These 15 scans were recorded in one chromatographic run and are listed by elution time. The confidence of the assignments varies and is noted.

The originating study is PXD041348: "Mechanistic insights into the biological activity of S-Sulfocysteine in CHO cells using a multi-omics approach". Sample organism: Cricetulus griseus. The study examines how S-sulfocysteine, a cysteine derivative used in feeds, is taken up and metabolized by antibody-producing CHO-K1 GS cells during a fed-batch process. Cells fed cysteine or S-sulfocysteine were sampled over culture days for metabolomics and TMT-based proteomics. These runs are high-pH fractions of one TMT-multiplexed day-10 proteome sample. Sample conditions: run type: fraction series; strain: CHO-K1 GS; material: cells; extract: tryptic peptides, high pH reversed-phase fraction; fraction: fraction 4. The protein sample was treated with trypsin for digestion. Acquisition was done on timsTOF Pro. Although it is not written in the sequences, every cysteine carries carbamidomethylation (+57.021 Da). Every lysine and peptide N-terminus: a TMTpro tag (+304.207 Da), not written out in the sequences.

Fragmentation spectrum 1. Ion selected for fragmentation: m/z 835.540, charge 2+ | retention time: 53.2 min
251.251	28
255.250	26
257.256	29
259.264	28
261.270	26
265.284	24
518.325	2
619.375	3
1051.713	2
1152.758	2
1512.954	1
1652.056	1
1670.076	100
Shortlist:
#1 AAATPAKK, 90%
Molecular formula: C57[13C]21H135N13[15N]6O19
What each peak is: 1670.076 -> parent, 619.375 -> b4, 1051.713 -> y4, 1152.758 -> y5, 518.325 -> b3

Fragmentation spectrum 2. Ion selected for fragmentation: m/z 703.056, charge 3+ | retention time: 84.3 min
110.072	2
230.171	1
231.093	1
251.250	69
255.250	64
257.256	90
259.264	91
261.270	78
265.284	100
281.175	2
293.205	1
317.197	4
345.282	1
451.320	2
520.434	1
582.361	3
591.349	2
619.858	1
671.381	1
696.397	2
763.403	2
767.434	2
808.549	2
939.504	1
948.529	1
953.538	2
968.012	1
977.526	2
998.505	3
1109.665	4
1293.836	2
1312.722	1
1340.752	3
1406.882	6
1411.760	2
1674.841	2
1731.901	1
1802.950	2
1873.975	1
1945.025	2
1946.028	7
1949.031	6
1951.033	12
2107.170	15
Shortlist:
#1 AKWDACANMK, 90%
Molecular formula: C74[13C]21H154N18[15N]6O24S2
What each peak is: 1109.665 -> b4, 582.361 -> y2, 1340.752 -> b6, 998.505 -> y6, 696.397 -> y3, 451.320 -> y1, 808.549 -> b2, 1411.760 -> b7, 767.434 -> y4, 763.403 -> b8(2+), 1731.901 -> y9, 1312.722 -> a6

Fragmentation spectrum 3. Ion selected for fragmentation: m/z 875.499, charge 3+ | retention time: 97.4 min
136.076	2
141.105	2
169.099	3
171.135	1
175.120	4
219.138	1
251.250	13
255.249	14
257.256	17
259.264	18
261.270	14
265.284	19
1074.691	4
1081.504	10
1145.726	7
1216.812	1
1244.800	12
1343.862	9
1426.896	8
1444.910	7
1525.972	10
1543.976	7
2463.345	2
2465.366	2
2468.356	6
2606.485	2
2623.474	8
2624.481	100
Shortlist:
#1 KVTHAVVTVPAYFNDAQR, 90%
Molecular formula: C107[13C]14H192N28[15N]4O32
What each peak is: 2624.481 -> parent, 1244.800 -> b6, 1525.972 -> b9-H2O, 1081.504 -> y9, 1343.862 -> b7, 1426.896 -> b8-H2O, 1543.976 -> b9, 1444.910 -> b8, 1145.726 -> b5, 175.120 -> y1, 1074.691 -> b4, 136.076 -> Y immonium

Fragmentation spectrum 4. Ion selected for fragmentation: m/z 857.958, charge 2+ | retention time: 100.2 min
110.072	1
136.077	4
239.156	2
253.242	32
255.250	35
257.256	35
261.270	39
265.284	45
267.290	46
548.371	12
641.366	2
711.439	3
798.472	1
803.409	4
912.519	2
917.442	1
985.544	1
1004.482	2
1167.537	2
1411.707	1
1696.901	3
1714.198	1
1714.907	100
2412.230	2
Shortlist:
#1 GMFYNSYPK, 90%
Molecular formula: C68[13C]14H121N13[15N]4O20S
What each peak is: 1714.907 -> parent, 548.371 -> y2, 136.077 -> Y immonium, 803.409 -> b4, 711.439 -> y3, 1167.537 -> b7, 912.519 -> y5, 1004.482 -> b6, 917.442 -> b5, 798.472 -> y4

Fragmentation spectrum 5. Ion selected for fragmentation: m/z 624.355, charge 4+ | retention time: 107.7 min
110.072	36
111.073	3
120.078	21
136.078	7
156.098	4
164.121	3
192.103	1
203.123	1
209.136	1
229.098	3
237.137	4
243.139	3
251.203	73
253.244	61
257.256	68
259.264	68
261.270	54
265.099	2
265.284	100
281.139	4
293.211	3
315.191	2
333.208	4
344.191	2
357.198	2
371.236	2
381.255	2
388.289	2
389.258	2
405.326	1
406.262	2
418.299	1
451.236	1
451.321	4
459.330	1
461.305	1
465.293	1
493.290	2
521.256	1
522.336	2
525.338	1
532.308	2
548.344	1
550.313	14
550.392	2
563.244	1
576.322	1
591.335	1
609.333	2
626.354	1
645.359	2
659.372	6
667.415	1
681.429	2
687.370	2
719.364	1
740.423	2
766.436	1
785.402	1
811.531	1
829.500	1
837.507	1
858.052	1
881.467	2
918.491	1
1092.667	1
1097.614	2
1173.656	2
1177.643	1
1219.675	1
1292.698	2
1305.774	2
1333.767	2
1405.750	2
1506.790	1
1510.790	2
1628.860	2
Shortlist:
#1 TSGHVDKFADFMVK, 90%
Molecular formula: C95[13C]21H183N21[15N]6O30S
What each peak is: 110.072 -> H immonium, 120.078 -> F immonium, 550.313 -> b3, 451.321 -> y1, 687.370 -> b4, 532.308 -> b3-H2O, 1333.767 -> b7, 406.262 -> b1, 681.429 -> y3, 344.191 -> b4(2+), 550.392 -> y2, 493.290 -> b2, 1305.774 -> a7, 451.236 -> b6(2+), 465.293 -> a2

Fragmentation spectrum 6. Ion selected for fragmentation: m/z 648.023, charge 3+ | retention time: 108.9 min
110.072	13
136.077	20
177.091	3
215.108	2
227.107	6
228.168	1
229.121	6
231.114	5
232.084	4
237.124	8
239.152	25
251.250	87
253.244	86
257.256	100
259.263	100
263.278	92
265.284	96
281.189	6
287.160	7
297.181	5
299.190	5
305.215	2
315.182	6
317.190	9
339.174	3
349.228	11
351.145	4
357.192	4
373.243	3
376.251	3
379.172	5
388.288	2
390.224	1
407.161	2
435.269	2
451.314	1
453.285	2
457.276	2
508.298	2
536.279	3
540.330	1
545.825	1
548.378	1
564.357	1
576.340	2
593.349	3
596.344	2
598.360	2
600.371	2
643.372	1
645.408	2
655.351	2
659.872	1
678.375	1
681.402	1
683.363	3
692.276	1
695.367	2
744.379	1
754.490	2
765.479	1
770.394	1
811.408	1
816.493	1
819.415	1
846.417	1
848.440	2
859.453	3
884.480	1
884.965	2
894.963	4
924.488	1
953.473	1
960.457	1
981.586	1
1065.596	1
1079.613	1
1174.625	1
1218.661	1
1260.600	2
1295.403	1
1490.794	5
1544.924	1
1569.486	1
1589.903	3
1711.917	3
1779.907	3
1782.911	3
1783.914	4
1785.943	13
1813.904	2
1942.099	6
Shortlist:
#1 ACFYNLDKFR, 90%
Molecular formula: C77[13C]14H138N18[15N]4O22S
What each peak is: 136.077 -> Y immonium, 376.251 -> b1, 683.363 -> b3, 536.279 -> b2, 305.215 -> cleaved tag, 754.490 -> y3, 695.367 -> y8-NH3(2+), 655.351 -> a3, 435.269 -> y4(2+), 1079.613 -> y6-NH3, 960.457 -> b5, 846.417 -> b4, 884.480 -> b9(2+)

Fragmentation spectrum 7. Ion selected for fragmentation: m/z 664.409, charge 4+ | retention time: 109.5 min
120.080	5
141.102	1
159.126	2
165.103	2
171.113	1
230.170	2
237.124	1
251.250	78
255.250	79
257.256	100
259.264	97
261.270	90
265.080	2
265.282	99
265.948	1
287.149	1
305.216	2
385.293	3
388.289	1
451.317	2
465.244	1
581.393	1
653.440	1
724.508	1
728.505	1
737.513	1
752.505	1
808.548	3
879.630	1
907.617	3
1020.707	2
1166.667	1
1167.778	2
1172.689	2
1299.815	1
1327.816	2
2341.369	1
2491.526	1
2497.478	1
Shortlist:
#1 KAVLFCLSEDKK, 90%
Molecular formula: C96[13C]28H208N20[15N]8O31S
From protein: Cofilin 1, non-muscle (Cfl1, A0A8C2MXJ7)
Location: 35-46
Organism: Cricetulus griseus
What each peak is: 120.080 -> F immonium, 907.617 -> b3, 808.548 -> b2, 1020.707 -> b4, 451.317 -> y1, 1327.816 -> b6, 1167.778 -> b5, 737.513 -> b1, 879.630 -> a3

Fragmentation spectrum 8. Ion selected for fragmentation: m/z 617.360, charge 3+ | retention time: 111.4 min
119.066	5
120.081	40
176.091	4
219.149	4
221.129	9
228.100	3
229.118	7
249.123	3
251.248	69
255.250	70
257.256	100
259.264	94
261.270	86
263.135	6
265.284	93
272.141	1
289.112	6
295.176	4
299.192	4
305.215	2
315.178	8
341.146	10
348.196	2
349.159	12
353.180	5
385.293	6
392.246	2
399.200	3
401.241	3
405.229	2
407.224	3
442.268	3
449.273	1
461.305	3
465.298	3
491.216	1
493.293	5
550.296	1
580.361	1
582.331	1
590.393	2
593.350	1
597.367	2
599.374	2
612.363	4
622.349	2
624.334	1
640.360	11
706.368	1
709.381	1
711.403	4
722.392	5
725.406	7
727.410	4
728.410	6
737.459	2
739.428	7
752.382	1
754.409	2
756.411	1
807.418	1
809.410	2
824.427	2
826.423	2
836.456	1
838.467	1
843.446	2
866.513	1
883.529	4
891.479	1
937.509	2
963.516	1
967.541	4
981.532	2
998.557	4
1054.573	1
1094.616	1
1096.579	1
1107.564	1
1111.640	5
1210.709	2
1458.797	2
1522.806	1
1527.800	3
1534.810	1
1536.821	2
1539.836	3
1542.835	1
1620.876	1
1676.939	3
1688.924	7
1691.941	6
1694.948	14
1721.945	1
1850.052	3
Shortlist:
#1 STFVLDEFKR, 90%
Molecular formula: C73[13C]14H138N16[15N]4O23
What each peak is: 120.081 -> F immonium, 640.360 -> b3, 739.428 -> b4, 1111.640 -> y6, 493.293 -> b2, 967.541 -> b6, 883.529 -> y4, 998.557 -> y5, 612.363 -> a3, 465.298 -> a2, 1850.052 -> parent, 442.268 -> y4(2+), 392.246 -> b1, 1210.709 -> y7, 981.532 -> y5-NH3, 305.215 -> cleaved tag, 590.393 -> y2-NH3, 737.459 -> y3-NH3, 622.349 -> b3-H2O, 1094.616 -> y6-NH3, 1096.579 -> b7

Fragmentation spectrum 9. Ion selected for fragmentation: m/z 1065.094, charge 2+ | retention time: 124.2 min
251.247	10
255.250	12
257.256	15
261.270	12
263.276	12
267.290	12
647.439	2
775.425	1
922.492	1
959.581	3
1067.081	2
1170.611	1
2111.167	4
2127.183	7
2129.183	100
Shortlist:
#1 EGNAVFTFPNTPVK, 90%
Molecular formula: C86[13C]14H155N19[15N]4O27
What each peak is: 2129.183 -> parent, 959.581 -> y6, 647.439 -> y3, 775.425 -> b5, 1170.611 -> b8, 922.492 -> b6

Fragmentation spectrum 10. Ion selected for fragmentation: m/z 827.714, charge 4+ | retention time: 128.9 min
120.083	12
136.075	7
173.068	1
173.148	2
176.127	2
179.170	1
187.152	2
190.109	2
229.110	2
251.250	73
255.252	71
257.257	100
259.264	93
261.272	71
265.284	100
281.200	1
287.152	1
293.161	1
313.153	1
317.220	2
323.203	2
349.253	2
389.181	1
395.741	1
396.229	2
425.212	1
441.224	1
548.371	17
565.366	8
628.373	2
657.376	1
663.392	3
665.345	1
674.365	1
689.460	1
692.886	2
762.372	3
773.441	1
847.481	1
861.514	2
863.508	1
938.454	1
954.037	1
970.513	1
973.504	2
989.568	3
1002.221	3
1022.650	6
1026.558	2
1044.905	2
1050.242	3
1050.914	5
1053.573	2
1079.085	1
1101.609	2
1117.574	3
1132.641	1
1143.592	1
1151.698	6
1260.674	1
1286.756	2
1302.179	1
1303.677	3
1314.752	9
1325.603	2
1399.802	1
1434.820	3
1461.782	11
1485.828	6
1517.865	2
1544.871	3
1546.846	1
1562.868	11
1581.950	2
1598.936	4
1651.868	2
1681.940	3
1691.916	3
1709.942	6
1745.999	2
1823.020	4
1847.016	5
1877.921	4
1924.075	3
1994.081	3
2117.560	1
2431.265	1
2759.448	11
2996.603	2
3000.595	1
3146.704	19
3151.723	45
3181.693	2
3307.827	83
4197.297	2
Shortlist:
#1 KIGDEYFTFITECKDPK, 90%
Molecular formula: C127[13C]28H243N25[15N]8O42S
From protein: T-complex protein 1 subunit gamma (Cct3, G3HG83)
Location: 354-370
Organism: Cricetulus griseus
What each peak is: 3307.827 -> parent, 548.371 -> y2, 120.083 -> F immonium, 1562.868 -> b8, 1314.752 -> b6, 136.075 -> Y immonium, 1151.698 -> b5, 1709.942 -> b9, 1485.828 -> y7, 1022.650 -> b4, 1847.016 -> y10, 1598.936 -> y8, 1823.020 -> b10, 1994.081 -> y11, 663.392 -> y3, 1544.871 -> b8-H2O, 1691.916 -> b9-H2O, 1924.075 -> b11, 1681.940 -> a9, 323.203 -> y3-H2O(2+), 1286.756 -> a6, 1745.999 -> y9, 628.373 -> y5(2+), 692.886 -> y6(2+), 773.441 -> b8-NH3(2+), 954.037 -> b11-NH3(2+), 1143.592 -> y13(2+), 1079.085 -> y12(2+)

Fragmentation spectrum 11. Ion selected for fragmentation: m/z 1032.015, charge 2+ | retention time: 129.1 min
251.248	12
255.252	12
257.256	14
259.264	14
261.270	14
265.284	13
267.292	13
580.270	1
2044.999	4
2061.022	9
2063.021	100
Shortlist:
#1 CDFTQMSQYFK, 60%
#2 another sequence or form, 40%
What each peak is: 2063.021 -> parent, 580.270 -> b2

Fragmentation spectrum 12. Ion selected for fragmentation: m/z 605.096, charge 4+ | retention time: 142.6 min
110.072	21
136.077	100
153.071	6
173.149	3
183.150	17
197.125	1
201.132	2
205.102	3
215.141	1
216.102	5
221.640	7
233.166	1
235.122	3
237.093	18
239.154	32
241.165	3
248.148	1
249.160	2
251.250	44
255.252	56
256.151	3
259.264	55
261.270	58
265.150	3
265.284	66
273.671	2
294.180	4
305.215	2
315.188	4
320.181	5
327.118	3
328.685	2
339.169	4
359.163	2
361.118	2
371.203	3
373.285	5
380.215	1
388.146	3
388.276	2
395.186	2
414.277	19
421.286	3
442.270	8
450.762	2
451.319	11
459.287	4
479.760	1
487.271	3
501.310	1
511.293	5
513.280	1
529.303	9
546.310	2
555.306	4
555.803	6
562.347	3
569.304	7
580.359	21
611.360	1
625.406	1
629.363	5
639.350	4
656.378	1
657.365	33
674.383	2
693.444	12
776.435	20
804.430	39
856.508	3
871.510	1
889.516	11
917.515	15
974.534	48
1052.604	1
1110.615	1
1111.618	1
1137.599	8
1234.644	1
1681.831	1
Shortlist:
#1 HSQFIGYPITLYLEK, 99%
Molecular formula: C103[13C]14H179N21[15N]4O29
From protein: Heat shock protein 90 alpha (cytosolic), class B member 1 (LOC100754792, A0A8C2MUK8)
Location: 205-219
Organism: Cricetulus griseus
What each peak is: 136.077 -> Y immonium, 974.534 -> b6, 804.430 -> b4, 657.365 -> b3, 580.359 -> y2, 110.072 -> H immonium, 776.435 -> a4, 414.277 -> a1, 917.515 -> b5, 693.444 -> y3, 889.516 -> a5, 451.319 -> y1, 529.303 -> b2, 1137.599 -> b7, 442.270 -> b1, 569.304 -> b7(2+), 221.640 -> b1(2+), 320.181 -> b3-H2O(2+), 629.363 -> a3, 511.293 -> b2-H2O, 639.350 -> b3-H2O, 856.508 -> y4, 562.347 -> y2-H2O, 256.151 -> b2-H2O(2+), 305.215 -> cleaved tag, 501.310 -> a2, 1234.644 -> b8

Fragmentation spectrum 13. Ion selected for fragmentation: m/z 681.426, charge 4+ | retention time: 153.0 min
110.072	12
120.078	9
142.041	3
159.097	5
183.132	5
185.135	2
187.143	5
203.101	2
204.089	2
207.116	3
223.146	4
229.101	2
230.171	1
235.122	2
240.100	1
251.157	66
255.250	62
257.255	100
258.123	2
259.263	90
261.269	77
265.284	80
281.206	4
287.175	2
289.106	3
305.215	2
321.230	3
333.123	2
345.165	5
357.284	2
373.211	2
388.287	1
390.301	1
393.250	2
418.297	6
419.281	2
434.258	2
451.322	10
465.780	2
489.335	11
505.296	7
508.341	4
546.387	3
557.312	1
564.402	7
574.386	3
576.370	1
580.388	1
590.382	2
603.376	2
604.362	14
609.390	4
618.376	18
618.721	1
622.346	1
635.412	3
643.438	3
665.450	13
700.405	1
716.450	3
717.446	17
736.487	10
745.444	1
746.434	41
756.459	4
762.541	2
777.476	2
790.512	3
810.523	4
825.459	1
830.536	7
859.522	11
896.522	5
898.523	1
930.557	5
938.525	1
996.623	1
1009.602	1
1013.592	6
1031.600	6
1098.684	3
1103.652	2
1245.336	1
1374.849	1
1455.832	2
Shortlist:
#1 EAVILPIKFPHLFTGK, 90%
Molecular formula: C113[13C]21H215N23[15N]6O29
What each peak is: 717.446 -> b4, 604.362 -> b3, 110.072 -> H immonium, 451.322 -> y1, 830.536 -> b5, 505.296 -> b2, 609.390 -> y3, 756.459 -> y4, 810.523 -> b9(2+), 508.341 -> y2, 1103.652 -> y7, 305.215 -> cleaved tag, 434.258 -> b1, 576.370 -> a3, 618.721 -> b11(3+)
Probable co-eluting peptide: LAEQIATLCATLK, 3+, precursor 680.74. Ions: 489.335 -> b2, 564.402 -> y2, 618.376 -> b3, 665.450 -> y3, 736.487 -> y4, 746.434 -> b4, 859.522 -> b5, 896.522 -> y5, 930.557 -> b6, 1009.602 -> y6, 1031.600 -> b7

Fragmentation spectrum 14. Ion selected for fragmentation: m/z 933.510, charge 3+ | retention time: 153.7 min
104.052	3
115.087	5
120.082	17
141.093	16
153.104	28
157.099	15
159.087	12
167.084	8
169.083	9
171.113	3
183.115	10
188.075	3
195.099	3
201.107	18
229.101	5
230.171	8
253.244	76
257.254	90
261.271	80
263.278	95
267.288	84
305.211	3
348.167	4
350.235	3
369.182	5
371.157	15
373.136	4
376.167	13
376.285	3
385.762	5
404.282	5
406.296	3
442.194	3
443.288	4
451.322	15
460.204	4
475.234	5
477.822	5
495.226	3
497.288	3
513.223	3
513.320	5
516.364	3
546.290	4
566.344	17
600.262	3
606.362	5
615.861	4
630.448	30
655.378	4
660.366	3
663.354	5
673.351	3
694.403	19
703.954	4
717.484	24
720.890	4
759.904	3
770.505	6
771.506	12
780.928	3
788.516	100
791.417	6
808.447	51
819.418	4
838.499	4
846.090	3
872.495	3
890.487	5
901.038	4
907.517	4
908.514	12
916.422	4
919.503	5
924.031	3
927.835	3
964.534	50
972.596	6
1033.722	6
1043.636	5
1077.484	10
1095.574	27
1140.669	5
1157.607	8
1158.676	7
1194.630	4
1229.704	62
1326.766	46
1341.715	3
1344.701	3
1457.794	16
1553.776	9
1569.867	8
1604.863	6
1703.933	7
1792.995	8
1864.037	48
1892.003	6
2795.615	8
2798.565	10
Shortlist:
#1 VIISAPSADAPMFVMGVNQDK, 99%
Molecular formula: C112[13C]14H206N26[15N]4O36S2
What each peak is: 788.516 -> b5, 1229.704 -> b10, 808.447 -> y4, 964.534 -> y6, 1326.766 -> b11, 630.448 -> b3, 1095.574 -> y7, 717.484 -> b4, 694.403 -> y3, 566.344 -> y2, 120.082 -> F immonium, 1457.794 -> b12, 451.322 -> y1, 371.157 -> internal PSAD, 376.167 -> internal PMF, 1703.933 -> b14, 1158.676 -> b9, 1892.003 -> b16, 770.505 -> b5-H2O, 1604.863 -> b13, 791.417 -> y4-NH3, 972.596 -> b7, 1043.636 -> b8, 890.487 -> y5-NH3, 1140.669 -> b9-H2O, 404.282 -> b1, 475.234 -> internal PMFV, 1194.630 -> y8, 907.517 -> y5, 442.194 -> internal PSADA, 104.052 -> M immonium, 1341.715 -> y9, 376.285 -> a1, 305.211 -> cleaved tag, 927.835 -> parent-NH3(3+)

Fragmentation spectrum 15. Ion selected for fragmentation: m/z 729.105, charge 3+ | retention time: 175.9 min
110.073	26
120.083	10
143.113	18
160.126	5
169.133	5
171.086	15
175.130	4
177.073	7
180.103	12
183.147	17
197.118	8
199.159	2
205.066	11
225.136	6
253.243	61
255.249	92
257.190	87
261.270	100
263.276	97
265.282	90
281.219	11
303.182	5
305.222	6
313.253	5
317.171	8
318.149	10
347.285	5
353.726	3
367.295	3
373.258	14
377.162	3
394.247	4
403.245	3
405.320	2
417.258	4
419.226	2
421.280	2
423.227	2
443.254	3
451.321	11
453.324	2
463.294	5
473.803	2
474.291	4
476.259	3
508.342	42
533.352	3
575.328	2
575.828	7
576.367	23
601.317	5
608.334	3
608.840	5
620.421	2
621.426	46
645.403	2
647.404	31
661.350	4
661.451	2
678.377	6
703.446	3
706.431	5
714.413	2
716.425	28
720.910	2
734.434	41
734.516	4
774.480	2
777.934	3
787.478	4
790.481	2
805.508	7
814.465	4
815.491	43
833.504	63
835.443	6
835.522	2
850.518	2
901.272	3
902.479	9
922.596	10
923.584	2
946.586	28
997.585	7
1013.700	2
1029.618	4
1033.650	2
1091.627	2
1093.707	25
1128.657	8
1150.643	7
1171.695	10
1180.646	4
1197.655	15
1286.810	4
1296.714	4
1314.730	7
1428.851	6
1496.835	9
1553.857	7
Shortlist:
#1 SALASVIM(ox)GLSTILGK, 99%
Molecular formula: C85[13C]14H175N19[15N]4O28S
From protein: Protein phosphatase 2, regulatory subunit A, beta (Ppp2r1b, A0A8C2N0K7)
Location: 326-341
Organism: Cricetulus griseus
What each peak is: 833.504 -> b6, 621.426 -> y3, 815.491 -> b6-H2O, 508.342 -> y2, 734.434 -> b5, 647.404 -> b4, 716.425 -> b5-H2O, 946.586 -> b7, 576.367 -> b3, 451.321 -> y1, 318.149 -> internal IM(ox)G, 922.596 -> y6, 805.508 -> a6, 1150.643 -> b9, 734.516 -> y4